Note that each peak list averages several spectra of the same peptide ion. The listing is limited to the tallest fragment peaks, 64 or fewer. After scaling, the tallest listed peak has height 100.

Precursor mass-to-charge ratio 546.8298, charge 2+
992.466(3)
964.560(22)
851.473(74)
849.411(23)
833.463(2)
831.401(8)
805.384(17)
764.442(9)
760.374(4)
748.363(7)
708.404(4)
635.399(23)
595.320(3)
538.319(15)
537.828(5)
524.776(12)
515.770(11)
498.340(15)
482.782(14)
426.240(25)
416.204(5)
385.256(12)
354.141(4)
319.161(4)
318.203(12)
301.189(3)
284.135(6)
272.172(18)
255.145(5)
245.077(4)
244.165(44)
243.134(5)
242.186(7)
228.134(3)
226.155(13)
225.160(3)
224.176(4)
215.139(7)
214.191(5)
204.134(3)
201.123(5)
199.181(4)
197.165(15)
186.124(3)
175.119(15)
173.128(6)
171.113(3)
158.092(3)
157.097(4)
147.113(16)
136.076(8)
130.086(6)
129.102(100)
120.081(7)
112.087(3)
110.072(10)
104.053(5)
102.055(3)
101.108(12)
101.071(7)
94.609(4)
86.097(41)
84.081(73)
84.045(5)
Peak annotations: 175.12 (y1+), 272.17 (y2+), 385.26 (y3+), 498.34 (y4+), 635.40 (y5+), 318.20 (y5++), 764.44 (y6+), 851.47 (y7+), 426.24 (y7++), 964.56 (y8+), 482.78 (y8++), 242.19 (b2+), 595.32 (b5+), 708.40 (b6+), 158.09 (y1-NH3+), 255.15 (y2-NH3+), 833.46 (y7-H2O+), 224.18 (b2-H2O+), 225.16 (b2-NH3+), 101.11 (a1+), 214.19 (a2+), 537.83 (precursor-H2O++), 538.32 (precursor-NH3++), 173.13 (internal IS-CO), 201.12 (internal IS), 354.14 (internal SEH), 84.05 (E-H2O immonium), 84.08 (K-NH3 immonium), 86.10 (L/I immonium), 102.06 (E immonium), 110.07 (H immonium), 112.09 (R-NH3 immonium)
Proposed sequence: KISEHLLPR, probability 0.99
Modifications: none
Molecular formula: C49H85N15O13
Calculated monoisotopic mass: 1091.6451 Da
Taxon: Escherichia coli

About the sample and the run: The material is from Escherichia coli. Tandem mass spectra were obtained by HCD.